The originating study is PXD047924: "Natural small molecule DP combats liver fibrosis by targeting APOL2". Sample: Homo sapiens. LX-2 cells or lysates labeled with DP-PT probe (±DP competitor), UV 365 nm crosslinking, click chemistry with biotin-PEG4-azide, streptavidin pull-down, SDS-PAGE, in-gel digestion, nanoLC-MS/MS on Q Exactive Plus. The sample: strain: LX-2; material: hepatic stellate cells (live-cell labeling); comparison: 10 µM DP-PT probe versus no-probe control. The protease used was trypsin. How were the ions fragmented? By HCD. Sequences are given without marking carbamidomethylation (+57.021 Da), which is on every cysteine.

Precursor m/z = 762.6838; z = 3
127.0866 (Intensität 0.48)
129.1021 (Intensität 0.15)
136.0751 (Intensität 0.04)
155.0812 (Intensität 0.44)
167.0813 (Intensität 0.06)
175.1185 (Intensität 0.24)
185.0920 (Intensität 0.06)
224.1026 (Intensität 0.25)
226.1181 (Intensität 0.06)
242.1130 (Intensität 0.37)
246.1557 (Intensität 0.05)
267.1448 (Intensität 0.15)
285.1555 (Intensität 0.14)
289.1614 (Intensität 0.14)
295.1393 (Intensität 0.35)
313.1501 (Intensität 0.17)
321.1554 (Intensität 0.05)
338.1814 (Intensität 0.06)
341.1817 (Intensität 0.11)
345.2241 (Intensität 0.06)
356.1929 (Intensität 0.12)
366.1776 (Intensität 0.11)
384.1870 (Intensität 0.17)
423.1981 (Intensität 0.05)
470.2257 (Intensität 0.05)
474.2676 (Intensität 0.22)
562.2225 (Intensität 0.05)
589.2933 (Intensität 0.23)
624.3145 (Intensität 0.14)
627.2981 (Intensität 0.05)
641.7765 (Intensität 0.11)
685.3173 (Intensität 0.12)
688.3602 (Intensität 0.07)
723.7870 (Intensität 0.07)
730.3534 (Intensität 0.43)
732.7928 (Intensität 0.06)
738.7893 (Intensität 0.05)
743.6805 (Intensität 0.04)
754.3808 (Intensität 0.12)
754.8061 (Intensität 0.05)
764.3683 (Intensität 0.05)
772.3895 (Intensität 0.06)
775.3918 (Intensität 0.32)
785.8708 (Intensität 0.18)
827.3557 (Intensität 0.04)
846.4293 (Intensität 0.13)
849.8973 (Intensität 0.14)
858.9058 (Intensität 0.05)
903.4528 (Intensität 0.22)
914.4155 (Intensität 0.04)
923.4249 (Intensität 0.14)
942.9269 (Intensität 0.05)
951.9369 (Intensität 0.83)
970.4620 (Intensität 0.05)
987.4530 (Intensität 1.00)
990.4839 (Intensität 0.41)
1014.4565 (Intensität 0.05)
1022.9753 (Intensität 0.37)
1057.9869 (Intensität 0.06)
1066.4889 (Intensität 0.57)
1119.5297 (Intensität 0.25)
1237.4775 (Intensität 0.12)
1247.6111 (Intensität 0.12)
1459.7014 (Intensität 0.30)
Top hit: GPSAAGEQEPDKESGASVDEVAR (0.99)
Molecular formula: C92H148N28O40
Theoretical neutral mass: 2285.0408 Da
Error: -4.9 ppm
Matched intensity: 85%
Cleavages seen: 20 of 22
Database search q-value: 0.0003
Protein's organism: Homo sapiens
Observed mass: 2285.030 Da
Assigned peaks:
127.0866 (Intensität 0.48) (a2)
129.1021 (Intensität 0.15) (unknown)
136.0751 (Intensität 0.04) (unknown)
155.0812 (Intensität 0.44) (b2)
167.0813 (Intensität 0.06) (PS-H2O internal)
175.1185 (Intensität 0.24) (y1)
185.0920 (Intensität 0.06) (PS internal)
224.1026 (Intensität 0.25) (b3-H2O)
226.1181 (Intensität 0.06) (unknown)
242.1130 (Intensität 0.37) (b3)
246.1557 (Intensität 0.05) (y2)
267.1448 (Intensität 0.15) (unknown)
285.1555 (Intensität 0.14) (a4)
289.1614 (Intensität 0.14) (unknown)
295.1393 (Intensität 0.35) (b4-H2O)
313.1501 (Intensität 0.17) (b4)
321.1554 (Intensität 0.05) (unknown)
338.1814 (Intensität 0.06) (unknown)
341.1817 (Intensität 0.11) (PDK internal)
345.2241 (Intensität 0.06) (y3)
356.1929 (Intensität 0.12) (a5)
366.1776 (Intensität 0.11) (b5-H2O)
384.1870 (Intensität 0.17) (b5)
423.1981 (Intensität 0.05) (b6-H2O)
470.2257 (Intensität 0.05) (EPDK internal)
474.2676 (Intensität 0.22) (y4)
562.2225 (Intensität 0.05) (unknown)
589.2933 (Intensität 0.23) (y5)
624.3145 (Intensität 0.14) (y12^2)
627.2981 (Intensität 0.05) (unknown)
641.7765 (Intensität 0.11) (unknown)
685.3173 (Intensität 0.12) (unknown)
688.3602 (Intensität 0.07) (y6)
723.7870 (Intensität 0.07) (unknown)
730.3534 (Intensität 0.43) (y14^2)
732.7928 (Intensität 0.06) (unknown)
738.7893 (Intensität 0.05) (unknown)
743.6805 (Intensität 0.04) (y22^3)
754.3808 (Intensität 0.12) (unknown)
754.8061 (Intensität 0.05) (unknown)
764.3683 (Intensität 0.05) (unknown)
772.3895 (Intensität 0.06) (unknown)
775.3918 (Intensität 0.32) (y7)
785.8708 (Intensität 0.18) (y15-H2O^2)
827.3557 (Intensität 0.04) (b9)
846.4293 (Intensität 0.13) (y8)
849.8973 (Intensität 0.14) (y16-H2O^2)
858.9058 (Intensität 0.05) (y16^2)
903.4528 (Intensität 0.22) (y9)
914.4155 (Intensität 0.04) (y17-H2O^2)
923.4249 (Intensität 0.14) (y17^2)
942.9269 (Intensität 0.05) (y18-H2O^2)
951.9369 (Intensität 0.83) (y18^2)
970.4620 (Intensität 0.05) (unknown)
987.4530 (Intensität 1.00) (y19^2)
990.4839 (Intensität 0.41) (y10)
1014.4565 (Intensität 0.05) (y20-NH3^2)
1022.9753 (Intensität 0.37) (y20^2)
1057.9869 (Intensität 0.06) (unknown)
1066.4889 (Intensität 0.57) (y21^2)
1119.5297 (Intensität 0.25) (y11)
1237.4775 (Intensität 0.12) (unknown)
1247.6111 (Intensität 0.12) (y12)
1459.7014 (Intensität 0.30) (y14)